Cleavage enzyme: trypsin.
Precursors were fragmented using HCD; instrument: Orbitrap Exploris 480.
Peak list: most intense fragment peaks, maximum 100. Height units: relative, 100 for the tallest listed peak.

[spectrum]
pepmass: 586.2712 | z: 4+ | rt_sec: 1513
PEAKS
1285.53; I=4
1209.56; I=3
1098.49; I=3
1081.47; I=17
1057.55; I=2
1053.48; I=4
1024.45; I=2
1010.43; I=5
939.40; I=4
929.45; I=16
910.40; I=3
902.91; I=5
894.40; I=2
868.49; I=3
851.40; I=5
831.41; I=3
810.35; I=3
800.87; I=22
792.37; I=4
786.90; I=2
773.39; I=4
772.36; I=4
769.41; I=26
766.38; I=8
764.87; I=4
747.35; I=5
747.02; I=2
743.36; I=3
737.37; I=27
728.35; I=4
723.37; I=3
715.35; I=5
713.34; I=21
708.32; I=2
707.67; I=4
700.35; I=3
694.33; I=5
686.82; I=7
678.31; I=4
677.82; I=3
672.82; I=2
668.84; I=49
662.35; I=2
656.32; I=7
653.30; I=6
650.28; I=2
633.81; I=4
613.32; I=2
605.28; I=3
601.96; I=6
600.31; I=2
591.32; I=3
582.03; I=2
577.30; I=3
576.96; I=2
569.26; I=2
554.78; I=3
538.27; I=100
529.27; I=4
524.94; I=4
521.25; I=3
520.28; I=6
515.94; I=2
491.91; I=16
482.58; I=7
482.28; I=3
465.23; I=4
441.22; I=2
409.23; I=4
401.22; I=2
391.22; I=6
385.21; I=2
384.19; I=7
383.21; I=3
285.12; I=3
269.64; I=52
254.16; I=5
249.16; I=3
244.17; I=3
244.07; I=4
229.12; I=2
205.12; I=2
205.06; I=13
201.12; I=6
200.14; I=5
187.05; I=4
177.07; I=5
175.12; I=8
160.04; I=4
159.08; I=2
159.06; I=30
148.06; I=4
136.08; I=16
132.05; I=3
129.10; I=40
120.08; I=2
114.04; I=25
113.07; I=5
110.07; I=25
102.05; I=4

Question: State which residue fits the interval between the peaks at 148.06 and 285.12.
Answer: Measured gap 137.06 versus residue mass 137.06: a match to histidine (H).

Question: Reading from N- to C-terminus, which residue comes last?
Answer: Glutamate (E)

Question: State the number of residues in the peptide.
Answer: Peptide length = 20 residues.

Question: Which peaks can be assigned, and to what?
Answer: 148.06: y1+ +E, 285.12: y2+ +H, 441.22: y3+ +R, 538.27: y4+ +P, 269.64: y4++, 653.30: y5+ +D, 766.38: y6+ +I, 929.45: y7+ +Y, 465.23: y7++, 1057.55: y8+ +K, 529.27: y8++, 600.31: y10++ +AA, 601.96: y15+++, 656.32: y16+++ +Y, 694.33: y17+++ +N, 713.34: y18+++ +G, 747.02: y19+++ +T, 205.06: b2+ +CT, 1285.53: b12+, 902.91: b16++, 521.25: y4-NH3+, 187.05: b2-H2O+, 244.07: b3-H2O+, 894.40: b16-NH3++, 177.07: a2+, 159.08: int. TG, 200.14: int. AK, 201.12: int. ID-CO, 229.12: int. ID, 254.16: int. PR, 391.22: int. PRH, 520.28: int. KYID, 102.05: imm. E, 110.07: imm. H, 120.08: imm. F, 136.08: imm. Y, 747.35: y19+++ M+1

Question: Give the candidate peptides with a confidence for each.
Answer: CTGNYGRFDEAAKYIDPRHE 0.99

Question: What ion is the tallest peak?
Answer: m/z: 538.27 | Ion: y4+ | Description: the last 4 residues (PRHE), charge 1+

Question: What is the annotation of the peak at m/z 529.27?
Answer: You are looking at y8++ at m/z 529.27, which corresponds to the last 8 residues (KYIDPRHE), charge 2+.

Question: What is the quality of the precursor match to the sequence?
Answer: From the calculated m/z, 586.2709, an error of +0.5 ppm follows.

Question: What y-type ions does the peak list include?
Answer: y1, y2, y3, y4, y5, y6, y7, y8, y10, y15, y16, y17, y18 and y19.